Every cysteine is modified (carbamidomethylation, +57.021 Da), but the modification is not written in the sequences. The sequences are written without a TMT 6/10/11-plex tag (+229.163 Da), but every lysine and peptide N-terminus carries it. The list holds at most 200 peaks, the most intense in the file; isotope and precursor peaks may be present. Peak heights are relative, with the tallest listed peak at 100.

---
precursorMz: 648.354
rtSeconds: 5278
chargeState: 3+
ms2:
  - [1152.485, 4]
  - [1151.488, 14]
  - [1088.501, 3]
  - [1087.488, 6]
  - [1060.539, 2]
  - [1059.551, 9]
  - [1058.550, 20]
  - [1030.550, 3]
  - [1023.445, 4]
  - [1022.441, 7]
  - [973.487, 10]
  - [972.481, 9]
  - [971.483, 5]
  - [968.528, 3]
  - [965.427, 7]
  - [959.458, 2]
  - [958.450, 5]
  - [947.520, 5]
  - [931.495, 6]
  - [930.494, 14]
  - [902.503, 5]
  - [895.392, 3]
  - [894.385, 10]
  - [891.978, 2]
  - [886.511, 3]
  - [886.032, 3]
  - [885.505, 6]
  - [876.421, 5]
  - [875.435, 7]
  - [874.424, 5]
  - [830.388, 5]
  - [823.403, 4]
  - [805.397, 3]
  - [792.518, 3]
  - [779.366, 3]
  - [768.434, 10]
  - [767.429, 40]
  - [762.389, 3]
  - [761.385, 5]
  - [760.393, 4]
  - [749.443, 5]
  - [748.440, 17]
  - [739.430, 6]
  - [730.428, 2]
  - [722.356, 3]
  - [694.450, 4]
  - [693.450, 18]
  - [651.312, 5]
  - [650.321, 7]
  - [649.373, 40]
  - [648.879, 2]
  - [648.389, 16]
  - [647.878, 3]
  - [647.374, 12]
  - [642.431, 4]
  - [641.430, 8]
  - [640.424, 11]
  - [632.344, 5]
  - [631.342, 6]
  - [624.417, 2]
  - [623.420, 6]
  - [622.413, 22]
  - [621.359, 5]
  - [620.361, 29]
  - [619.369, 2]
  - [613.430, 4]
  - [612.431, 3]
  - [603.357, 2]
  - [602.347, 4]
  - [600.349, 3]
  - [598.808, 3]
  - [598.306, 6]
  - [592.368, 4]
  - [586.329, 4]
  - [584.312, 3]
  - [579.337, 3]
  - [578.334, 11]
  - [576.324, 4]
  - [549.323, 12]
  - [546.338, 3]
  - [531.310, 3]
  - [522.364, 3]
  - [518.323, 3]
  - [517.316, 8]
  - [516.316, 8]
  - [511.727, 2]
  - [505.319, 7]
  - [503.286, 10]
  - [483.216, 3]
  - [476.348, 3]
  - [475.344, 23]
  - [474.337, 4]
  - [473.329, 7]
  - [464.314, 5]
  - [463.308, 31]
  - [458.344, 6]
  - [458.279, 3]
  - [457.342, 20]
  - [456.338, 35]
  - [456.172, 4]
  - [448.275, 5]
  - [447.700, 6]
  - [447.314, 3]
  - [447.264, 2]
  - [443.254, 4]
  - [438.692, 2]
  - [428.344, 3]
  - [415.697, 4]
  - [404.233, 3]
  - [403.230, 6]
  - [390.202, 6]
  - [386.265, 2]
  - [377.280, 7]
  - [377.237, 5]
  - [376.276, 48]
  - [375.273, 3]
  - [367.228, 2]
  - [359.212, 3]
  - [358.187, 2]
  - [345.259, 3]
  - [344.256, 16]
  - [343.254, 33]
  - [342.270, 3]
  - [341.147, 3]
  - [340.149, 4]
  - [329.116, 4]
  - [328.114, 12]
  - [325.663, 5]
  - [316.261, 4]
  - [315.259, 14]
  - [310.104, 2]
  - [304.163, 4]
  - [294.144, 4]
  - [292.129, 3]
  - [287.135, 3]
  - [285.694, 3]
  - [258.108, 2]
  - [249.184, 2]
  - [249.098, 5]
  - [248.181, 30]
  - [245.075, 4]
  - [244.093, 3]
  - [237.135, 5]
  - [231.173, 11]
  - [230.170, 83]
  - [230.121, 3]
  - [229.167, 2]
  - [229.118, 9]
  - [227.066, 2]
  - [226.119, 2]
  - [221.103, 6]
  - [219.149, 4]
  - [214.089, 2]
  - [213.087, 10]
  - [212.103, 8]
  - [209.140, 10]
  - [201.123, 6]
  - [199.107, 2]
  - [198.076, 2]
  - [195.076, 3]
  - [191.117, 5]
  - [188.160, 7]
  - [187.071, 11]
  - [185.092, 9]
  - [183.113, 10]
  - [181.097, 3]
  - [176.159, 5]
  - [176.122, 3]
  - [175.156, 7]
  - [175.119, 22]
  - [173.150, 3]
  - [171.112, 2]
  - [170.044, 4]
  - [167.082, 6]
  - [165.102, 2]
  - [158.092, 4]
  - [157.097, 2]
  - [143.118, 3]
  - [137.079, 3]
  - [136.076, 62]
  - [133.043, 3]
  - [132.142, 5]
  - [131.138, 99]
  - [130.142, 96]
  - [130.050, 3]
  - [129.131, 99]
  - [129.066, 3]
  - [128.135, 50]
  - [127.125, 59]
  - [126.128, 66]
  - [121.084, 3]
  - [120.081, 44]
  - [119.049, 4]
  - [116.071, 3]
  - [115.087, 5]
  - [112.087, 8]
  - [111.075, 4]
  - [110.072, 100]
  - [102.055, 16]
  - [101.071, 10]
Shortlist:
  FATAFYQHVADSK 99%
Modifications: only the fixed ones | Formula: C85[13C]8H137N19[15N]2O24 | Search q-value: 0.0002 | Neutral mass: 1942.040 Da
Peaks accounted for:
- imm(Q), 101.071
- imm(H), 110.072
- imm(H) isotope, 111.075
- imm(F), 120.081
- imm(F) isotope, 121.084
- tag reporter, 126.128
- tag reporter, 127.125
- tag reporter, 128.135
- tag reporter, 129.131
- tag reporter, 130.142
- tag reporter, 131.138
- tag reporter isotope, 132.142
- imm(Y), 136.076
- imm(Y) isotope, 137.079
- cleaved tag, 230.170
- cleaved tag isotope, 231.173
- y1, 376.276
- b1, 377.237
- y1 isotope, 377.280
- y6^2+, 443.254
- b2, 448.275
- y2, 463.308
- y2 isotope, 464.314
- b3-H2O, 531.310
- b3, 549.323
- y3, 578.334
- y3 isotope, 579.337
- a4, 592.368
- b8^2+, 598.306
- b8^2+ isotope, 598.808
- b4-H2O, 602.347
- b4, 620.361
- b4 isotope, 621.359
- y5-H2O, 730.428
- a5, 739.430
- y5, 748.440
- y5 isotope, 749.443
- b5, 767.429
- b5 isotope, 768.434
- y6, 885.505
- y6 isotope, 886.511
- a6, 902.503
- b6, 930.494
- b6 isotope, 931.495
- a7, 1030.550
- b7, 1058.550
- b7 isotope, 1059.551

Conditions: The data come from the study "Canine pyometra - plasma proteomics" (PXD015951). The sample is from Canis lupus familiaris. The digestion used trypsin. MS instrument: Q Exactive Plus.